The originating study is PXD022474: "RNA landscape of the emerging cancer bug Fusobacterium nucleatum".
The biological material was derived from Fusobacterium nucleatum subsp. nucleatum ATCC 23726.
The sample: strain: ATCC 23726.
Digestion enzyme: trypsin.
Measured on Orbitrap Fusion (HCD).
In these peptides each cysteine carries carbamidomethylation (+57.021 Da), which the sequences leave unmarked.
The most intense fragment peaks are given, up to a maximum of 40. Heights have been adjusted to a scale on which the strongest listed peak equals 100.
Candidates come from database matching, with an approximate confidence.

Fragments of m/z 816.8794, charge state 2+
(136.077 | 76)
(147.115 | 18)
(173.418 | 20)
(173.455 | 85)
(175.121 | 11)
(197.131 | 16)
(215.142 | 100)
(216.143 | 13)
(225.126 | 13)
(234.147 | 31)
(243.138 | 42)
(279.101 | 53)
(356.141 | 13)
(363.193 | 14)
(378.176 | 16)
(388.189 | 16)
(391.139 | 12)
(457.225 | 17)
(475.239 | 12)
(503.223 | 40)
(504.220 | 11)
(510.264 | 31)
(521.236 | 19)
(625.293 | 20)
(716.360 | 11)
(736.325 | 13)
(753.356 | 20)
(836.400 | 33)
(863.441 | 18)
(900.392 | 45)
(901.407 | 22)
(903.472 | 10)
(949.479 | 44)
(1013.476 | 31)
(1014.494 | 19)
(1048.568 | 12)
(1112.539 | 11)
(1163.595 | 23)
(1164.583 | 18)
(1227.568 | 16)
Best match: ELYDVIM[+15.9949]QDFESK [confident, 99%]
Mods: oxidation on M7; Monoisotopic mass: 1631.7389 Da; Precursor error: +3.3 ppm; Cleavages seen: 11 of 12; Protein match: Lipoprotein (HMPREF0397_1166, D5RD81); Observed mass: 1631.744 Da
Peak assignments:
(136.077 | 76) <Imm-Y>
(147.115 | 18) <y1>
(173.418 | 20) <?>
(173.455 | 85) <?>
(175.121 | 11) <?>
(197.131 | 16) <?>
(215.142 | 100) <a2>
(216.143 | 13) <a2 M+1>
(225.126 | 13) <b2-18>
(234.147 | 31) <y2>
(243.138 | 42) <b2>
(279.101 | 53) <int. YD>
(356.141 | 13) <?>
(363.193 | 14) <y3>
(378.176 | 16) <?>
(388.189 | 16) <b3-18>
(391.139 | 12) <?>
(457.225 | 17) <?>
(475.239 | 12) <?>
(503.223 | 40) <b4-18>
(504.220 | 11) <int. IM[+15.9949]QD>
(510.264 | 31) <y4>
(521.236 | 19) <b4>
(625.293 | 20) <y5>
(716.360 | 11) <?>
(736.325 | 13) <y6-17>
(753.356 | 20) <y6>
(836.400 | 33) <?>
(863.441 | 18) <?>
(900.392 | 45) <y7>
(901.407 | 22) <?>
(903.472 | 10) <?>
(949.479 | 44) <y8-64>
(1013.476 | 31) <y8>
(1014.494 | 19) <?>
(1048.568 | 12) <?>
(1112.539 | 11) <y9>
(1163.595 | 23) <?>
(1164.583 | 18) <?>
(1227.568 | 16) <y10>